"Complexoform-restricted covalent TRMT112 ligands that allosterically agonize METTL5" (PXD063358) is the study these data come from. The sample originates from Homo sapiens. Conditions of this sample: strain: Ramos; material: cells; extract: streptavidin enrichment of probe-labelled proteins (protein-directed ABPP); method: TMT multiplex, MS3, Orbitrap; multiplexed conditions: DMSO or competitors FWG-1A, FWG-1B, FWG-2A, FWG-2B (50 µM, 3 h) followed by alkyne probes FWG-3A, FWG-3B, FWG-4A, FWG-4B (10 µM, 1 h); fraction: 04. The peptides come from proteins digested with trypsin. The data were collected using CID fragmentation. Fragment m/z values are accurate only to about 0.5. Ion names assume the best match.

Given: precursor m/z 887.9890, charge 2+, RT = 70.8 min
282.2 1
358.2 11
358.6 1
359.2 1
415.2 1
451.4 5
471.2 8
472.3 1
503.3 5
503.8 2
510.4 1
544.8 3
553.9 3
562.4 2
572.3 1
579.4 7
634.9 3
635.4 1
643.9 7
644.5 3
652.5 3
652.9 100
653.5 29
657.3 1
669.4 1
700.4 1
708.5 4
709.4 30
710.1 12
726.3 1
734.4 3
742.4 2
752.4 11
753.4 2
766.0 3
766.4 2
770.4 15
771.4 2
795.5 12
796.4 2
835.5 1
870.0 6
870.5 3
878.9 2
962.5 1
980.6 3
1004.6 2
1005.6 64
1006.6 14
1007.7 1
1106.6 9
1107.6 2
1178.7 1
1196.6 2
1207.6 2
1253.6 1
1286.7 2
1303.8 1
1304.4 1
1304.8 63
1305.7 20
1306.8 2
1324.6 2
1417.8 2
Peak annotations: 451.4 y1, 579.4 y2, 708.5 y3, 795.5 y4, 1005.6 y6, 503.3 y6++, 1106.6 y7, 553.9 y7++, 1207.6 y8, 1304.8 y9, 652.9 y9++, 709.4 y10++, 766.0 y11++, 358.2 b3, 471.2 b4, 669.4 b6, 770.4 b7, 980.6 b9, 1196.6 b11, 1324.6 b12, 544.8 y7-H2O++, 643.9 y9-H2O++, 752.4 b7-H2O, 472.3 b4 isotope, 753.4 b7-H2O isotope, 771.4 b7 isotope, 796.4 y4 isotope, 1006.6 y6 isotope, 1107.6 y7 isotope, 1305.7 y9 isotope
Candidates: {"DEILPTTPISEQK(+304.21)": "almost certain"}
Theoretical neutral mass: 1773.9685 Da; Intensity explained: 81%; Cleavages seen: 10 of 12; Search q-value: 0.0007; Species: Homo sapiens; Stretches of unproven order: D1-E2, P8-I9